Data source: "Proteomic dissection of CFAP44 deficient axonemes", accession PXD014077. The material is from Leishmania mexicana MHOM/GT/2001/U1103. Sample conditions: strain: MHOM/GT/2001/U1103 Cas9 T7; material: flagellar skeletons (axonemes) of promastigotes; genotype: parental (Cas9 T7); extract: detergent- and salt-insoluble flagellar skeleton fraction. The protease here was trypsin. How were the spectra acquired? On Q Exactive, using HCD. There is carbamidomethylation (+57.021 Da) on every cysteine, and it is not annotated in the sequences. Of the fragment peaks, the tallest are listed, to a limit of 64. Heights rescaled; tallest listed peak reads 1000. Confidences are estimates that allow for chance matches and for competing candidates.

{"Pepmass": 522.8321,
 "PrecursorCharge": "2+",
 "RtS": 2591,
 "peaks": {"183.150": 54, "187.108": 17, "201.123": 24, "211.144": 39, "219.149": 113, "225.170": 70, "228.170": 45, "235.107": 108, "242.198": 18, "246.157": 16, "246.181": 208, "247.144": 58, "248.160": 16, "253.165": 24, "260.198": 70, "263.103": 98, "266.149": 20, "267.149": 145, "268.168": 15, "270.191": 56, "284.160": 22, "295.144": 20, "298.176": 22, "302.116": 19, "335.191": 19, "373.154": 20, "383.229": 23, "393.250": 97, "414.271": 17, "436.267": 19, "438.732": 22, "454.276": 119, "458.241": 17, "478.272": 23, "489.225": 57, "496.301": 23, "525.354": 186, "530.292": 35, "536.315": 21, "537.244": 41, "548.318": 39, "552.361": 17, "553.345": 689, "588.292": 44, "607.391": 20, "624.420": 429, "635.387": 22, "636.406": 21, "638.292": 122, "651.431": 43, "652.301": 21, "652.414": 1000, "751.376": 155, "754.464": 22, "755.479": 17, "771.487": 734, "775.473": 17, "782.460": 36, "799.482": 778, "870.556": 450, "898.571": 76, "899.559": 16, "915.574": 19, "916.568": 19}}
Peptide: RIPSVVFVK (secure, 99%)
Precursor mass error: +0.5 ppm
Intensity explained: 71%
Bonds covered: 5 of 8
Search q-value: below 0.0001
Source protein: CCR4-NOT transcription complex subunit 1 (LMXM_21_0800, E9AV48)
Species: Leishmania mexicana
Neutral mass: 1043.650 Da
Peak labels: 183.150 (internal IP-CO), 187.108 (internal SV), 211.144 (internal IP), 219.149 (internal VF-CO), 228.170 (y2-H2O), 242.198 (a2), 246.181 (y2), 247.144 (internal VF), 253.165 (b2-NH3), 266.149 (internal PSV-H2O), 268.168 (b5-H2O++), 270.191 (b2), 284.160 (internal PSV), 298.176 (internal IPS), 383.229 (internal PSVV), 393.250 (y3), 436.267 (b4-H2O), 454.276 (b4), 525.354 (a5), 536.315 (b5-NH3), 553.345 (b5), 624.420 (a6), 635.387 (b6-NH3), 652.414 (b6), 771.487 (a7), 775.473 (y7), 782.460 (b7-NH3), 799.482 (b7)